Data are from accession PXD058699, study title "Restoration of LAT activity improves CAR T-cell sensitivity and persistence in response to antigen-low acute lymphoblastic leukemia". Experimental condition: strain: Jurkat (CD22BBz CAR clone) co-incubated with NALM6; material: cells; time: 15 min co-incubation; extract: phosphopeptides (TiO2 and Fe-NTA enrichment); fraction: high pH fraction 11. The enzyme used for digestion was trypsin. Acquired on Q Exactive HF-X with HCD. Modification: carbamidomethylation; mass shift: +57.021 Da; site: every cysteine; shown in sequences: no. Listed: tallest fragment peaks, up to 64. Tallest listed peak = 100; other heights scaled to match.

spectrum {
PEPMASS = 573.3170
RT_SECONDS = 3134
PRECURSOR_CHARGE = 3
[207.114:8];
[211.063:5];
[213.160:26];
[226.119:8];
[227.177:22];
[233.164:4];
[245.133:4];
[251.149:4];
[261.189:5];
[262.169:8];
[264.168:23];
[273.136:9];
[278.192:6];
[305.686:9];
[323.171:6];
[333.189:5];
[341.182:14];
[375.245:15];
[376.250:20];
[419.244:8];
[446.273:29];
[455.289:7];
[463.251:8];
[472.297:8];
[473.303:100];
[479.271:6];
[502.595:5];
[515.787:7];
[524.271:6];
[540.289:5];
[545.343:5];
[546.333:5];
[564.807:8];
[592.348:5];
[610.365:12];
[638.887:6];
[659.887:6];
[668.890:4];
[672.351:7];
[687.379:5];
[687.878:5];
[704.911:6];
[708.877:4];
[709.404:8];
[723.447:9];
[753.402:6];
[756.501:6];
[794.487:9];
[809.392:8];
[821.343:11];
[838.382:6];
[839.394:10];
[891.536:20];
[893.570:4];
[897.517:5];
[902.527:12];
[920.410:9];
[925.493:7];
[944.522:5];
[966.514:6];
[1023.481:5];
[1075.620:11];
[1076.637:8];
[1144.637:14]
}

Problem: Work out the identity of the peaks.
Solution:
y3 +PQK[Label:2H(4)] 376.250
y4 +P 473.303
y5 +H 610.365
y5^2+ 305.686
y6 +L 723.447
y7 +A 794.487
y8 +P 891.536
y8^2+ 446.273
y10 +PS 1075.620
y12^2+ +K[Label:2H(4)]S[Phospho] 687.878
y13^2+ +M 753.402
b2 +VL 213.160
y2-17 262.169
y11-98 1144.637
y12-98^2+ 638.887
b5-98 545.343
b7-18 809.392
b9-98 897.517
PQ internal 226.119
LM internal 245.133
LH internal 251.149
MK[Label:2H(4)] internal 264.168
PPQ internal 323.171
PALH internal 419.244

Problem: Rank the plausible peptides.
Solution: VLMK[Label:2H(4)]S[Phospho]PSPALHPPQK[Label:2H(4)]
Estimated probability: 95%

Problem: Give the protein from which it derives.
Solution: 3'-5' RNA helicase YTHDC2 (YTHDC2, Q9H6S0), residues 1217 to 1231.

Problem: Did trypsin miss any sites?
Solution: Missed sites: 0.